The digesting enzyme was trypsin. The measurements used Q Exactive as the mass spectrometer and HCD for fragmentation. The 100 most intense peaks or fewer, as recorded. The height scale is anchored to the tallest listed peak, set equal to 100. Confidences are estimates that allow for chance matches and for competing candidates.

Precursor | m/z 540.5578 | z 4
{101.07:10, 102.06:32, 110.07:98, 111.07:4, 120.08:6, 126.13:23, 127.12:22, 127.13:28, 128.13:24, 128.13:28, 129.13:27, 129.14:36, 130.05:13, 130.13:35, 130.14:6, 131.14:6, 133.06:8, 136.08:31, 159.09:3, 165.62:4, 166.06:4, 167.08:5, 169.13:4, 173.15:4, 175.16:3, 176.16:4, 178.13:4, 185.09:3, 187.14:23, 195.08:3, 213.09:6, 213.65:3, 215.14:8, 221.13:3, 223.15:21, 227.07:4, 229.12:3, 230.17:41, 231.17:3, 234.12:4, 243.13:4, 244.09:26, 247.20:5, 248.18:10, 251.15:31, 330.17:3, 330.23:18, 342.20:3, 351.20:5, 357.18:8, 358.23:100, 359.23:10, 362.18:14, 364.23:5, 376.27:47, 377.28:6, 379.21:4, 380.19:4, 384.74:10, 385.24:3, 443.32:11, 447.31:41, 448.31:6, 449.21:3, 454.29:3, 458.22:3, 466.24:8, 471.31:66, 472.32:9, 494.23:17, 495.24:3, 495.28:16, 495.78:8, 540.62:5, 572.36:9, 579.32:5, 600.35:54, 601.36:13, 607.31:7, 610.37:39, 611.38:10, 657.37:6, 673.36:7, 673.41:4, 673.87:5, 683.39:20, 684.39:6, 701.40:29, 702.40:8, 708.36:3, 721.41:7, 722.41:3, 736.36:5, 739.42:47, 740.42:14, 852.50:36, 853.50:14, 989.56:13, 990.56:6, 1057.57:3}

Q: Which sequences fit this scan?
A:
* (+229.16)-QLETIDQLHLEYAK(+229.16) (confident)

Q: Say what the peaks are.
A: 101.07 immonium Q, 102.06 immonium E, 110.07 immonium H, 111.07 immonium H+i, 126.13 reporter ion, 127.12 reporter ion, 127.13 reporter ion, 128.13 reporter ion, 128.13 reporter ion, 129.13 reporter ion, 129.14 reporter ion, 130.13 reporter ion, 130.14 reporter ion, 131.14 reporter ion, 136.08 immonium Y, 187.14 TI-28 internal, 215.14 TI internal, 223.15 LH-28 internal, 229.12 ID internal, 230.17 cleaved tag, 231.17 cleaved tag+i, 243.13 LE internal, 244.09 DQ internal, 251.15 LH internal, 330.17 TID internal, 330.23 a1, 357.18 IDQ internal, 358.23 b1, 359.23 b1+i, 362.18 HLE-18 internal, 364.23 LHL internal, 376.27 y1, 377.28 y1+i, 379.21 QLH internal, 380.19 HLE internal, 443.32 a2, 447.31 y2, 448.31 y2+i, 454.29 b2-17, 458.22 TIDQ internal, 471.31 b2, 472.32 b2+i, 494.23 DQLH internal, 495.24 DQLH internal+i, 495.28 y6^2, 495.78 y6^2+i, 572.36 a3, 600.35 b3, 601.36 b3+i, 610.37 y3, 611.38 y3+i, 673.41 a4, 683.39 b4-18, 684.39 b4-18+i, 701.40 b4, 702.40 b4+i, 721.41 y4-18, 722.41 y4-18+i, 739.42 y4, 740.42 y4+i, 852.50 y5, 853.50 y5+i, 989.56 y6, 990.56 y6+i, 1057.57 b7

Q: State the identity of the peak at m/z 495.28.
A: Assignment for m/z 495.28: y6^2, i.e. the last 6 residues (HLEYAK), charge 2+.

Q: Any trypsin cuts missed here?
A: Zero.

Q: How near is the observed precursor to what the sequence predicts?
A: Error -0.9 ppm vs. calculated m/z 540.5583.